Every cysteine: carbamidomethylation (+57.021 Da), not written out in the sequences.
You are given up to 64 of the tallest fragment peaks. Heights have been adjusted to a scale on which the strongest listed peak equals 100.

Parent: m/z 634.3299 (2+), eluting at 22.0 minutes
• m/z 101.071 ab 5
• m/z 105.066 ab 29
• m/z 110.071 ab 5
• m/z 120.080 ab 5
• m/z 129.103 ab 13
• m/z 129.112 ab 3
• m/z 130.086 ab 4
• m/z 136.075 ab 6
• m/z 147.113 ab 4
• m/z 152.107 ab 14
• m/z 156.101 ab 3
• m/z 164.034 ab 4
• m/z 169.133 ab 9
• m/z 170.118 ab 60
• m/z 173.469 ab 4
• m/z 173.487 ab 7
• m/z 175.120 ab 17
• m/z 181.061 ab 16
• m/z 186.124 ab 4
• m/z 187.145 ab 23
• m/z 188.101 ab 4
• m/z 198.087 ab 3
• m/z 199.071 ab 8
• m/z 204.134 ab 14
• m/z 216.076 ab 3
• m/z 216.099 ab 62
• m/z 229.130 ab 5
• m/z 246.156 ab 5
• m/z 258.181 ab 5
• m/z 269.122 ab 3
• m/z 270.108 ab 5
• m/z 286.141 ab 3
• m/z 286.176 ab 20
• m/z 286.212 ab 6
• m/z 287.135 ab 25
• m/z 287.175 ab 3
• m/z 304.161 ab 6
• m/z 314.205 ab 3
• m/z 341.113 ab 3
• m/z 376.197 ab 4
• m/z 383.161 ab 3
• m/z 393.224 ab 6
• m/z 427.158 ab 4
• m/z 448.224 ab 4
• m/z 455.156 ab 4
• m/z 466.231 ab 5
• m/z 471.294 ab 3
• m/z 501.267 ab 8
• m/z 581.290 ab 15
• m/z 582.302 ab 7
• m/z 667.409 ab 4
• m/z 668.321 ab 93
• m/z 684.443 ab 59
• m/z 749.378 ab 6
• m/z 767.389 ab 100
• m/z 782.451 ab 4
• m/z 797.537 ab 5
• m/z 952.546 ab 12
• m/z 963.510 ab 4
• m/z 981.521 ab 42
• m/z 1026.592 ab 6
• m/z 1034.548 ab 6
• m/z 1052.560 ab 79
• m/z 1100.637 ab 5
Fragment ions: 175.120 = y1, 246.156 = y2, 393.224 = y3, 581.290 = y5, 668.321 = y6, 767.389 = y7, 981.521 = y8, 1052.560 = y9, 216.099 = b2, 287.135 = b3, 501.267 = b4, 229.130 = y2-NH3, 376.197 = y3-NH3, 749.378 = y7-H2O, 963.510 = y8-H2O, 1034.548 = y9-H2O, 582.302 = y10-NH3++, 198.087 = b2-H2O, 199.071 = b2-NH3, 269.122 = b3-H2O, 270.108 = b3-NH3, 188.101 = a2, 258.181 = internal-AK(hib)-CO, 286.176 = internal-AK(hib), 101.071 = Q immonium, 120.080 = F immonium, 129.112 = R immonium
Proposed peptide: SQAK(hib)VSGMFAR
Match probability: 0.90
Modified residues: hydroxyisobutyrylation on K4 | Formula: C54H90N16O17S | Calculated monoisotopic mass: 1266.6391 Da | Error: +4.9 ppm | Bond coverage: 8 of 10 | Organism: Mus musculus | Residues whose order the peaks leave open: S1-Q2, G7-M8

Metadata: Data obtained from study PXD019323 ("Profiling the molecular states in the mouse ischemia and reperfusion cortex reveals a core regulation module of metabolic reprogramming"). The sample was prepared from Mus musculus. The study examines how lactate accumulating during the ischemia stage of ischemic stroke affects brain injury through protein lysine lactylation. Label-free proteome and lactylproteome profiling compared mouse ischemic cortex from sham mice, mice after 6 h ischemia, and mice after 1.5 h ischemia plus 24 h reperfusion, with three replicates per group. Protease for the digest: trypsin. Recorded with HCD fragmentation (instrument: Q Exactive Plus).